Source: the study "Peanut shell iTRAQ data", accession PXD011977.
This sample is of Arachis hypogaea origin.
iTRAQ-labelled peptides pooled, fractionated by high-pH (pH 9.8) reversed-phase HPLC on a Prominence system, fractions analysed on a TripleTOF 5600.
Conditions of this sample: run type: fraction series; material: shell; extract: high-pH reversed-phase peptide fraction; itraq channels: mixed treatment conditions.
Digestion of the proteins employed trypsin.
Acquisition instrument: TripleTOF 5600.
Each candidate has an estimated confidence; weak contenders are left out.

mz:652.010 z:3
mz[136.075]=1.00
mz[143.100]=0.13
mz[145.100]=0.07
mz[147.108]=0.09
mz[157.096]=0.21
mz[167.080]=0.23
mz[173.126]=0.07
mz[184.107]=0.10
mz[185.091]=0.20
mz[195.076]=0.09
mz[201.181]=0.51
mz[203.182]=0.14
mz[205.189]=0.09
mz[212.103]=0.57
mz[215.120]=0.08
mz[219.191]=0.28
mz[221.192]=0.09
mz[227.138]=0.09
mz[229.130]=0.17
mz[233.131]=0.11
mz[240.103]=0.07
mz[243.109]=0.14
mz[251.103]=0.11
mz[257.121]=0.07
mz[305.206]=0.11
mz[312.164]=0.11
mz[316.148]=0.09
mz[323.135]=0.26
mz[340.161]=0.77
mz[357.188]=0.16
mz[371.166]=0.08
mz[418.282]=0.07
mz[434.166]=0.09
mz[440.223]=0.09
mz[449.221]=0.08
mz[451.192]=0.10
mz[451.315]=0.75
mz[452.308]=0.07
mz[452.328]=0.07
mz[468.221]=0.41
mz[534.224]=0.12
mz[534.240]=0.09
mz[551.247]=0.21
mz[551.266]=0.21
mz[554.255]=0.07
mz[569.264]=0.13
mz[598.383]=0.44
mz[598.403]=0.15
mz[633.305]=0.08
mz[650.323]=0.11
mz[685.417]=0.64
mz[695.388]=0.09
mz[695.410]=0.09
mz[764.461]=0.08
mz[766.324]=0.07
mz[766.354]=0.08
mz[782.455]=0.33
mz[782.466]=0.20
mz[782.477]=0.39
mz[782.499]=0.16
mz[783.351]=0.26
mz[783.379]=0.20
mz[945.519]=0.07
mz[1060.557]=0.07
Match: [+42.0106]-ALPNQQTVDYPSFK[+304.2054]
ID confidence: firm, 99%
Modifications: acetylation on the N-terminus and an iTRAQ 8-plex tag on K14; Formula: C82[13C]7H136N21[15N]O27; Share of listed intensity explained: 41%; Bonds covered: 7 of 13; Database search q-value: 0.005; Observed mass: 1953.008 Da; Order not fixed by the main ion series: A1-L2, P3-V8
Interpreted peaks:
imm. Y: 136.075
int. PNQ: 340.161
y1: 451.315
y3: 685.417
y2: 598.383
int. PNQQ: 468.221
y4: 782.477
int. PNQQT: 569.264
b2: 227.138
int. TVD: 316.148
y4-H2O: 764.461
int. NQQ: 371.166
y5: 945.519
y6: 1060.557